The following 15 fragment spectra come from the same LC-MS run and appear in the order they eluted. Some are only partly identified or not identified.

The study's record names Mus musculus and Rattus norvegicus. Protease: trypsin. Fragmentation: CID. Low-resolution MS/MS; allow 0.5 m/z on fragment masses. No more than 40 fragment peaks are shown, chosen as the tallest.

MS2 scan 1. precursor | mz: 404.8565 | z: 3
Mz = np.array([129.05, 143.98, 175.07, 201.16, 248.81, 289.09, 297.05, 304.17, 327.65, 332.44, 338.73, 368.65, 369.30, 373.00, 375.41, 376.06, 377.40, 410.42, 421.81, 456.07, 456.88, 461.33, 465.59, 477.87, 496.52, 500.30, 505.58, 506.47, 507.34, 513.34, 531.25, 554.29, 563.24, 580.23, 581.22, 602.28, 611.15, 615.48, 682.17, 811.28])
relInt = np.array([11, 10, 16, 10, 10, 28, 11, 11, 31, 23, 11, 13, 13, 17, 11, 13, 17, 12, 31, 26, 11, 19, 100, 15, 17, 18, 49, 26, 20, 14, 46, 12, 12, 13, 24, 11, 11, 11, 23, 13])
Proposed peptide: SS(+27.99)AHEAAELNR
Estimated probability: 65%
Next best: (+27.99)-SSAHEAAELNR (10%); S(+27.99)SAHEAAELNR (10%)
Neutral mass: 1211.548 Da
Explained peaks, assuming the first: y1 (175.07), y2 (289.09), b6-H2O++ (297.05), y10+++ (376.06), y9++ (505.58), y4 (531.25), y10++ (563.24), y5 (602.28), b6 (611.15), b7 (682.17), b8 (811.28)

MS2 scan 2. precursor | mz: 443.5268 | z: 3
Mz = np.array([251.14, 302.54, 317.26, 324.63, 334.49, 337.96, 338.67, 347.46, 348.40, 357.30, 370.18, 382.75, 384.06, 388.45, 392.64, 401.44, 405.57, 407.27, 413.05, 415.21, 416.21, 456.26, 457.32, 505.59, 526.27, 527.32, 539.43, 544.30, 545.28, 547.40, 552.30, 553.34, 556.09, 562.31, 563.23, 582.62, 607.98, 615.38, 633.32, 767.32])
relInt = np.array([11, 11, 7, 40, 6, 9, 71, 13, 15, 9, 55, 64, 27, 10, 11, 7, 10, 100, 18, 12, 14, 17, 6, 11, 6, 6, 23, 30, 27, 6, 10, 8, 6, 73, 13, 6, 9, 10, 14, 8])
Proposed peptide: IHMGN(-17.03)C(+57.02)AENTAK
Estimated probability: 70%
Neutral mass: 1327.559 Da
Explained peaks: b2 (251.14), y6++ (317.26), b7++ (384.06), y4-H2O (415.21), y4-NH3 (416.21), b9++ (505.59), y5-H2O (544.30), b10-H2O++ (547.40), b10++ (556.09), y5 (562.31), y5 M+1 (563.23), y6 (633.32), b7 (767.32)

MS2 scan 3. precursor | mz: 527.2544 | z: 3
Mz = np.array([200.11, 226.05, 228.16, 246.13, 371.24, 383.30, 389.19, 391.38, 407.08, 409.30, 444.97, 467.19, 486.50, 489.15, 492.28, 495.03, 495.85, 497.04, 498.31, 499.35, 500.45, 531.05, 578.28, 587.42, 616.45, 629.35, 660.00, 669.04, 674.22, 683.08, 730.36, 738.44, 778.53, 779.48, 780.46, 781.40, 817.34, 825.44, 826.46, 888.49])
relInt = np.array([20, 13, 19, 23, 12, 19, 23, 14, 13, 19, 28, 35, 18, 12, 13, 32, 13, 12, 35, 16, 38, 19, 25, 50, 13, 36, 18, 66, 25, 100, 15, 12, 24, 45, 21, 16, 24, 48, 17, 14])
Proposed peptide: (+27.99)-SKYLATASTMDHAR
Estimated probability: 45%
Next best: S(+27.99)KYLATASTMDHAR (35%); SK(+27.99)YLATASTMDHAR (10%)
Neutral mass: 1578.741 Da
Explained peaks, assuming the first: y2-H2O (228.16), y2 (246.13), y3 (383.30), b3-H2O (389.19), y7++ (409.30), y8++ (444.97), y13+++ (489.15), y9++ (495.03), y4 (498.31), y10++ (531.05), y11++ (587.42), y5 (629.35), y12++ (669.04), y6 (730.36), y7 (817.34), y8 (888.49)

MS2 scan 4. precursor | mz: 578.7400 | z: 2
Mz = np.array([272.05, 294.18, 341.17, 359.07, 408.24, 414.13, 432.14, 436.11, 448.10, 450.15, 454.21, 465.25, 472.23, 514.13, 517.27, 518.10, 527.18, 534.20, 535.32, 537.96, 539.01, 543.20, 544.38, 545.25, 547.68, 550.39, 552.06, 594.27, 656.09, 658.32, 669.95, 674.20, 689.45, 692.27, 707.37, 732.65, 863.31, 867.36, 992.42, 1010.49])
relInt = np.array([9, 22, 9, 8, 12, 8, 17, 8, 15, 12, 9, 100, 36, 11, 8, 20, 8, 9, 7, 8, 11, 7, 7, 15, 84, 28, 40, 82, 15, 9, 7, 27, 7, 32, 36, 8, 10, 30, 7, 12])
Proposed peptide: (+27.99)-TC(+57.02)C(+57.02)LEGNFK
Estimated probability: 80%
Next best: T(+27.99)C(+57.02)C(+57.02)LEGNFK (10%)
Neutral mass: 1155.465 Da
Explained peaks, assuming the first: b2-H2O (272.05), y2 (294.18), y3 (408.24), b3-H2O (432.14), b3 (450.15), y4 (465.25), b4-H2O (545.25), y5 (594.27), b5-H2O (674.20), y6-H2O (689.45), b5 (692.27), y6 (707.37), b7 (863.31), y7 (867.36), b8-H2O (992.42), b8 or y8-NH3 (1010.49)

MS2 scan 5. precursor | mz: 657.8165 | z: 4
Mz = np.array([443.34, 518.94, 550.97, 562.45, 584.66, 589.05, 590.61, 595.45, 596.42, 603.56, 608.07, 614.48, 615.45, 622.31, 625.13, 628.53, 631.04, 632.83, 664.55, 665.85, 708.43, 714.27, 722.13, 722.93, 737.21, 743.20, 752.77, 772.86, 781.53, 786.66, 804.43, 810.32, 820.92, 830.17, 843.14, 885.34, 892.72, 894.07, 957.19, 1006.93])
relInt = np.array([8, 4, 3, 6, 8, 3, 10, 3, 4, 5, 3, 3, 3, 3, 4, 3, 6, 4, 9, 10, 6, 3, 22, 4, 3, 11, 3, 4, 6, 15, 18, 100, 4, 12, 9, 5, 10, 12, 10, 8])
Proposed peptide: SISNSQVEVLEN(+0.98)C(+57.02)GHSVVMERPR
Estimated probability: 80%
Neutral mass: 2627.237 Da
Explained peaks: y11++ (664.55), y12++ (722.13), y19+++ (743.20), y13++ or b21+++ (786.66), y21+++ (810.32), y14++ (843.14), y15++ (892.72), y16++ (957.19)

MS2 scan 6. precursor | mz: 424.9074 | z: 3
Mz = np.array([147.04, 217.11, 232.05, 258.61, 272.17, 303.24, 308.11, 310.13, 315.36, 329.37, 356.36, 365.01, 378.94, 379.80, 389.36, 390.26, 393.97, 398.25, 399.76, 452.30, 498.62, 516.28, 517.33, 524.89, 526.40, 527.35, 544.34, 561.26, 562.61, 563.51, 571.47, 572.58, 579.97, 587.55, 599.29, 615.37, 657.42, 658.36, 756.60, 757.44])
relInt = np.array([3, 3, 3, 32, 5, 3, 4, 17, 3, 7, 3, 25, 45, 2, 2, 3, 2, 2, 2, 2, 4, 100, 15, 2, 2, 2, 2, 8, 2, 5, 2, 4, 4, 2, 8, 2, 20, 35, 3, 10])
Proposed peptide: EQKEQ(+0.98)LQKLK
Estimated probability: 20%
Next best: M(+15.99)EGNLPAKLRK (10%)
Neutral mass: 1271.700 Da
Explained peaks, assuming the first: y1 (147.04), y4++ or b4++ (258.61), y5++ (315.36), b6++ (378.94), y4 (516.28), y4 M+1 (517.33), y9++ (572.58), b6 (757.44)

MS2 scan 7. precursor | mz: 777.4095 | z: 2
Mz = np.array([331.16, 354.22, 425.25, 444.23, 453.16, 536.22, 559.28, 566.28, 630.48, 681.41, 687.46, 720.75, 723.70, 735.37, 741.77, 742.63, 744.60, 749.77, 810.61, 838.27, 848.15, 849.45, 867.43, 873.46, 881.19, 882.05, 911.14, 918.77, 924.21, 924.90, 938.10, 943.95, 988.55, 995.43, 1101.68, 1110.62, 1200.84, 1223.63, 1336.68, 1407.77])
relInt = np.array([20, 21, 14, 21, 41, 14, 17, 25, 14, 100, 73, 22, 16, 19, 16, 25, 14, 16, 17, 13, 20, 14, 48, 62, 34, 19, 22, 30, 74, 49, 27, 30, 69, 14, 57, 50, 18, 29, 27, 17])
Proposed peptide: QD(-18.01)QVLDVSGADILAK
Estimated probability: 80%
Next best: D(-18.01)QQVLDVSGADILAK (5%)
Neutral mass: 1552.804 Da
Explained peaks, assuming the first: y3 (331.16), b3 (354.22), a4 (425.25), y4 (444.23), b4 (453.16), y5 (559.28), b5 (566.28), y6 (630.48), b6 (681.41), y7 (687.46), b8-H2O (849.45), b8 (867.43), y9 (873.46), b9 (924.21), y10 (988.55), b10 (995.43), y11 (1101.68), b11 (1110.62), y12 (1200.84), b12 (1223.63), b13 (1336.68), b14 (1407.77)

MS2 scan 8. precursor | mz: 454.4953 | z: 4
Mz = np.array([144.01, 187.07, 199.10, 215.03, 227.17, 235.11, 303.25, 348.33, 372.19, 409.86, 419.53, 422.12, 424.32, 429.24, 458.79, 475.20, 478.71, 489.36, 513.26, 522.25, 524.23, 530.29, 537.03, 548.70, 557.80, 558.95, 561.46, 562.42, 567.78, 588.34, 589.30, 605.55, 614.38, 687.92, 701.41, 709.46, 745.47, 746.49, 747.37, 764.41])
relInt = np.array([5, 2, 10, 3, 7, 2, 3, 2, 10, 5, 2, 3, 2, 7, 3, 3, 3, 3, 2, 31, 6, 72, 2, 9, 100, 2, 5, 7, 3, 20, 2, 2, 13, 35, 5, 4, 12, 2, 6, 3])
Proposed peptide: LIVDFLASVHN(+0.98)TDNKK
Estimated probability: 70%
Next best: LIVDFLASVHNTDN(+0.98)KK (25%)
Protein: Monoacylglycerol lipase ABHD6 (Abhd6, Q8R2Y0) | Position in protein: 319-334 | Neutral mass: 1813.952 Da
Explained peaks, assuming the first: a2 (199.10), b2 (227.17), y3-NH3 or y10+++ (372.19), y8++ (478.71), y9++ (522.25), y14+++ (530.29), b10++ or y10-H2O++ (548.70), y10++ (557.80), b5 (588.34), b5 M+1 (589.30), y11++ (614.38), y12++ (687.92), b6 (701.41), y13++ (745.47)

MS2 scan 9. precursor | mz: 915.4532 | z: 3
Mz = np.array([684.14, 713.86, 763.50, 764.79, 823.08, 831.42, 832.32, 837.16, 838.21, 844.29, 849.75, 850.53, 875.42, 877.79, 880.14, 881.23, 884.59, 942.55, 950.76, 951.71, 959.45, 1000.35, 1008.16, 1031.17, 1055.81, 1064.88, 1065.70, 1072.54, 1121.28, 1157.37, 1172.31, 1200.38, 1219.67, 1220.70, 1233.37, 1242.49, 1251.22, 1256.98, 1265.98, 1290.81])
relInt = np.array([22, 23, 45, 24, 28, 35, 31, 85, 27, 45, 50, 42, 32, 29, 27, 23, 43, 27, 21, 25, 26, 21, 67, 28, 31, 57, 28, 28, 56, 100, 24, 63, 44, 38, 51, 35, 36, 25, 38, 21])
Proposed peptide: LTMGTLLNSDRDHAFLQFHN(+0.98)STPK
Estimated probability: 95%
Elemental formula: C120H186N34O38S | Mass error: -0.4 ppm | Protein: Voltage-dependent calcium channel gamma-3 subunit (Cacng3, Q9JJV5) | Position in protein: 274-297 | Neutral mass: 2743.338 Da
Explained peaks: y6 (684.14), b14++ (763.50), y7 (831.42), b15++ (837.16), y22+++ or b8 (844.29), y14++ (849.75), y23+++ (877.79), y8 (959.45), y17++ (1008.16), b18++ (1031.17), y18++ (1064.88), y9 (1072.54), y19++ (1121.28), b20++ (1157.37), y21++ (1200.38), y10 (1219.67), y10 M+1 (1220.70), b22++ (1251.22), y22++ (1265.98), y11 or b23-H2O++ (1290.81)

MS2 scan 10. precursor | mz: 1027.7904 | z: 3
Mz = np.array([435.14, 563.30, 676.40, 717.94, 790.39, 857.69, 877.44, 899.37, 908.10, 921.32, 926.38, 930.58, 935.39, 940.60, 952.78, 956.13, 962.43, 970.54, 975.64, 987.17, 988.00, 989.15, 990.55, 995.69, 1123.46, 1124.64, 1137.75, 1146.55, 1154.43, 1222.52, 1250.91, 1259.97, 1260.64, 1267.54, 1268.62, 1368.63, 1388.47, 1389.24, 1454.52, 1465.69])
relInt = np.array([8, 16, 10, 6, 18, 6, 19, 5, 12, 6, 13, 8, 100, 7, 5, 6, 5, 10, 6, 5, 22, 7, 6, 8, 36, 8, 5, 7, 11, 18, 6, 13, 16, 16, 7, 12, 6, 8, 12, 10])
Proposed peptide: LKEAQNTC(+47.98)AM(+15.99)LTTFNEVDMSNIQEMR
Estimated probability: 70%
Neutral mass: 3080.349 Da
Explained peaks: y3 (435.14), y4 (563.30), y5 (676.40), y6 (790.39), y7 (877.44), y15++ (908.10), b16-H2O++ (921.32), b16++ (930.58), y9 (1123.46), y9 M+1 (1124.64), b20++ (1146.55), b10 (1154.43), y10 (1222.52), b22++ (1259.97), b11 (1267.54), b11 M+1 (1268.62), b12 (1368.63), b24++ (1388.47), b25++ (1454.52), y12 (1465.69)

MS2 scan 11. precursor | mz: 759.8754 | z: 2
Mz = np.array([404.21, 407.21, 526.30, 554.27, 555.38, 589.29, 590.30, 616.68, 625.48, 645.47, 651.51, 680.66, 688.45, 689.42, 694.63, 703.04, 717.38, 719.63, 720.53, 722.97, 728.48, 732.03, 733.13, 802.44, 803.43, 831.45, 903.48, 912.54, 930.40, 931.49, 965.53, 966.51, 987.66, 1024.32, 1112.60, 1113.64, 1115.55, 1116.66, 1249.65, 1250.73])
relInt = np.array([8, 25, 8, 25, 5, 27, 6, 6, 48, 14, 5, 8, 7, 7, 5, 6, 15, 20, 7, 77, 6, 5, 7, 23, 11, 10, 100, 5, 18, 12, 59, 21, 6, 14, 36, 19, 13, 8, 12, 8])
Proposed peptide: (+27.99)-IQHFYNVGQWAK
Estimated probability: 85%
Elemental formula: C72H99N19O18 | Mass error: -3.5 ppm | Neutral mass: 1517.736 Da
Explained peaks: y3 (404.21), b3 (407.21), a4 (526.30), b4 (554.27), b4 M+1 (555.38), y5 (589.29), y5 M+1 (590.30), y10++ (625.48), b10++ (651.51), y6 (688.45), b5 (717.38), y7 (802.44), y7 M+1 (803.43), b6 (831.45), b7-H2O (912.54), b7 (930.40), b7 M+1 (931.49), y8 (965.53), y8 M+1 (966.51), b8 (987.66), y9 (1112.60), y9 M+1 (1113.64), b9 (1115.55), b9 M+1 (1116.66), y10 (1249.65), y10 M+1 (1250.73)

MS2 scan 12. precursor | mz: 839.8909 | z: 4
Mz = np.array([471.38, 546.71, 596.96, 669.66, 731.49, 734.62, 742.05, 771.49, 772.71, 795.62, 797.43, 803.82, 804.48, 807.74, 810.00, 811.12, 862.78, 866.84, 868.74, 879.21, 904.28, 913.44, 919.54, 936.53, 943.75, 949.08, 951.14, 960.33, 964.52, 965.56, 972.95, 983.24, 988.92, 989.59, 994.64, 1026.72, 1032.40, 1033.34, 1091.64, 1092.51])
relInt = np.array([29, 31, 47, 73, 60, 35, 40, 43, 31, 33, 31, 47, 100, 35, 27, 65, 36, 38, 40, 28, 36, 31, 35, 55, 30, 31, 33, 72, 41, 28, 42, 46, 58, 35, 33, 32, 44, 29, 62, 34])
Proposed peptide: no reliable match
Neutral mass: 3355.534 Da

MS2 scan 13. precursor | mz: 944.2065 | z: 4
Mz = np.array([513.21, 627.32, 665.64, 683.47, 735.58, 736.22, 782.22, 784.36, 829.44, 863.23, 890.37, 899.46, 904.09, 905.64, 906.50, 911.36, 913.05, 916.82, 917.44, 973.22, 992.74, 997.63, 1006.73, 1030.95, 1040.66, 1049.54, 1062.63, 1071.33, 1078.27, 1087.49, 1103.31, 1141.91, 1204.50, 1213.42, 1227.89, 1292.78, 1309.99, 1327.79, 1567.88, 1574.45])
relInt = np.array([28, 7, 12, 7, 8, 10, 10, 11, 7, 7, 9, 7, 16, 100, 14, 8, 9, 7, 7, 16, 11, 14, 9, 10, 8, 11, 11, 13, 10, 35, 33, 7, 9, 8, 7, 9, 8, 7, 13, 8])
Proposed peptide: ELEEETNAFNC(+57.02)RKAAMEALQSQALHATSQQPLR via the M+2 peak
Estimated probability: 30%
Next best: ELEEETN(+0.98)AFNC(+57.02)RKAAMEALQSQALHATSQQPLR via the M+1 peak (10%)
Neutral mass: 3772.797 Da (M+2 peak)
Explained peaks, assuming the first: y4 (513.21), y7 (829.44), b8-NH3 (899.46), y24+++ (904.09), y19++ (1040.66), b29+++ (1087.49), y11-NH3 (1204.50)

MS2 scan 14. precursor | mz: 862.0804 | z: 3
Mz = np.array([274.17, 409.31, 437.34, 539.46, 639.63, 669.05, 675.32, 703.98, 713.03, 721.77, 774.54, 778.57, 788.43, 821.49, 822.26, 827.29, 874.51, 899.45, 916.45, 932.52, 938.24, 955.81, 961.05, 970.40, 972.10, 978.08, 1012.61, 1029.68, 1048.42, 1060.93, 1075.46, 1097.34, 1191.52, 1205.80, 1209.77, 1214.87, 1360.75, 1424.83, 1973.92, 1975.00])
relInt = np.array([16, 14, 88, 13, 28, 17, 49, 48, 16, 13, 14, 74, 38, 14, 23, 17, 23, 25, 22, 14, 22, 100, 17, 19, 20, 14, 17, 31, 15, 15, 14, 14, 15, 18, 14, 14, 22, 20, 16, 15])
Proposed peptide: IPLIPSTPEEMSEMLQLC(+47.98)SYVR
Estimated probability: 35%
Neutral mass: 2583.219 Da
Explained peaks: y2 (274.17), a4 (409.31), y3 or b4 (437.34), b10++ (539.46), b12-H2O++ (639.63), y5 (675.32), b13-H2O++ (703.98), b13++ (713.03), b14++ (778.57), y6 (788.43), y14-H2O++ (874.51), y7 (916.45), b17++ (955.81), y8-NH3 (1012.61), y8 (1029.68), b21++ (1205.80), b13 (1424.83)

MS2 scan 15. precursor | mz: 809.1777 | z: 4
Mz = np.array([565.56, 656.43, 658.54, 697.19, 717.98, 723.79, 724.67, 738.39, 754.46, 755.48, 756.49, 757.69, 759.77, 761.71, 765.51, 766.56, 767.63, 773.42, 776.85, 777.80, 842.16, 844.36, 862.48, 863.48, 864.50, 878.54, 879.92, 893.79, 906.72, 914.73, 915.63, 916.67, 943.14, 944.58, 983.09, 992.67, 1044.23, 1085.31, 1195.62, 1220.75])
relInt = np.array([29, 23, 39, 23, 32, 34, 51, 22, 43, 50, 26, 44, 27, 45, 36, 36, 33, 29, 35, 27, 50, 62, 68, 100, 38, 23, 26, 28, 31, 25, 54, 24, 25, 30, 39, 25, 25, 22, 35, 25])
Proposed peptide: MAASLSELSGTVAQTVTQVQ(+0.98)TTLASVQELLR
Estimated probability: 40%
Next best: MAASLSELSGTVAQTVTQ(+0.98)VQTTLASVQELLR (35%); MAASLSELSGTVAQ(+0.98)TVTQVQTTLASVQELLR (10%)
Protein: Peroxisomal membrane protein PEX14 (Pex14, Q9R0A0) | Position in protein: 148-178 | Neutral mass: 3232.682 Da
Explained peaks, assuming the first: y10++ (565.56), y5 (658.54), b15++ (724.67), y6 (757.69), y7 or y15++ (844.36), y8 (915.63), y8 M+1 (916.67), y17++ (944.58), y19++ or b21-H2O++ (1044.23), b24++ (1195.62)